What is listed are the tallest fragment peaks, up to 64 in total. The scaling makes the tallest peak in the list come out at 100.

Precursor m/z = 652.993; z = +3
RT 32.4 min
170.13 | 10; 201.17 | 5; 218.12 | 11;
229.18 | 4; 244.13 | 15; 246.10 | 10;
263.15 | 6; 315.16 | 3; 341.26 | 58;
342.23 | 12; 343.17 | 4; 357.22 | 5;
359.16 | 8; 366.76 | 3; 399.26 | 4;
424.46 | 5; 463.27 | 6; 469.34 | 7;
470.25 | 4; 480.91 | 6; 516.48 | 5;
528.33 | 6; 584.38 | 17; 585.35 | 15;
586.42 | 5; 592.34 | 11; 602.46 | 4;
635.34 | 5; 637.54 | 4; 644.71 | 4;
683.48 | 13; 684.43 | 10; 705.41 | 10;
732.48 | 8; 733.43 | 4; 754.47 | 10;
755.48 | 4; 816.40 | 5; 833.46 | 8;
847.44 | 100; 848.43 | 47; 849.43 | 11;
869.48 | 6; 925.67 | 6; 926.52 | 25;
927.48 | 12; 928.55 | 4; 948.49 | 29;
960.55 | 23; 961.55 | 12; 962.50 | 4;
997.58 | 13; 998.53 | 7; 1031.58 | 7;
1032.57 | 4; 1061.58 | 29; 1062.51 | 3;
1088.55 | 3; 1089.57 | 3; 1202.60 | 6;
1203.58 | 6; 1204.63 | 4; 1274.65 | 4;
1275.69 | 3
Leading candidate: RLEEGFDIAGN[Deamidated]AVDGAPPK, 98%
Modifications: deamidation on N11
Elemental formula: C85H133N23O30
Monoisotopic mass: 1955.9589 Da
Intensity explained: 62%
Bond coverage: 13 of 18
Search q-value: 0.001
Order not fixed by the main ion series: R1-E3, G5-F6, G15-A16, P18-K19
Ion assignments: 244.13 (y2), 341.26 (y3), 366.76 (b6(2+)), 399.26 (b3), 469.34 (y5), 480.91 (b8(2+)), 516.48 (b9(2+)), 528.33 (b4), 584.38 (y6), 602.46 (b11(2+)), 683.48 (y7), 732.48 (b6), 733.43 (b6 iso1), 754.47 (y8), 755.48 (y8 iso1), 847.44 (b7), 848.43 (b7 iso1), 869.48 (y9), 926.52 (y10), 927.48 (y10 iso1), 960.55 (b8), 961.55 (b8 iso1), 997.58 (y11), 998.53 (y11 iso1), 1031.58 (b9), 1032.57 (b9 iso1), 1088.55 (b10), 1203.58 (b11), 1204.63 (b11 iso1), 1274.65 (b12), 1275.69 (b12 iso1)

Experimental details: The sample: organism: enrichment culture (Acetobacterium wieringae and Comamonas sp.); material: cells; medium: H2/bicarbonate minimal medium; treatment: no isoprene; time: 10 days. enzyme=trypsin. The spectra come from Orbitrap Fusion Lumos, and fragmentation was by HCD. Low-resolution MS/MS; allow 0.5 m/z on fragment masses.